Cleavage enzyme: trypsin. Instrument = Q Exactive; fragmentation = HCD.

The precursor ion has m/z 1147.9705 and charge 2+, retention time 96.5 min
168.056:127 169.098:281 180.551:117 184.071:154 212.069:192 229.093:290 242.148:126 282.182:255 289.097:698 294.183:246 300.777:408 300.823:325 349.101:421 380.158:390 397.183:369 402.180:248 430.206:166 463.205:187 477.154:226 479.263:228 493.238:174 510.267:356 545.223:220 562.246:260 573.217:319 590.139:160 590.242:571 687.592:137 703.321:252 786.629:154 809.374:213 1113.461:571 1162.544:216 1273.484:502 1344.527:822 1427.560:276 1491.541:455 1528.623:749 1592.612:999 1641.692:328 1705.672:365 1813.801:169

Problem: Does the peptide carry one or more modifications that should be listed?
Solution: Yes, namely carbamidomethylation on C3, oxidation on M8, carbamidomethylation on C10 and carbamidomethylation on C13.

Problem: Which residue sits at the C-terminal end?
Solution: K (lysine).

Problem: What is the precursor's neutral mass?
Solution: 2293.926 Da, obtained as 2 × (m/z − 1.00728).

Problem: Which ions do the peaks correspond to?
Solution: 294.183 -> y2, 479.263 -> y4, 809.374 -> y7, 1113.461 -> y10, 1273.484 -> y11, 1344.527 -> y12, 1491.541 -> y13, 1592.612 -> y14, 1705.672 -> y15, 349.101 -> b3, 477.154 -> b4, 590.242 -> b5, 703.321 -> b6, 1427.560 -> y13-CH4SO, 1641.692 -> y15-CH4SO, 573.217 -> b5-NH3, 562.246 -> a5, 242.148 -> int QL, 289.097 -> int C[Carbamidomethyl]Q, 402.180 -> int C[Carbamidomethyl]QL

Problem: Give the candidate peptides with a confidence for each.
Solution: {"GMC[Carbamidomethyl]QLITM[Oxidation]AC[Carbamidomethyl]GSC[Carbamidomethyl]SNENAFK": "firm"}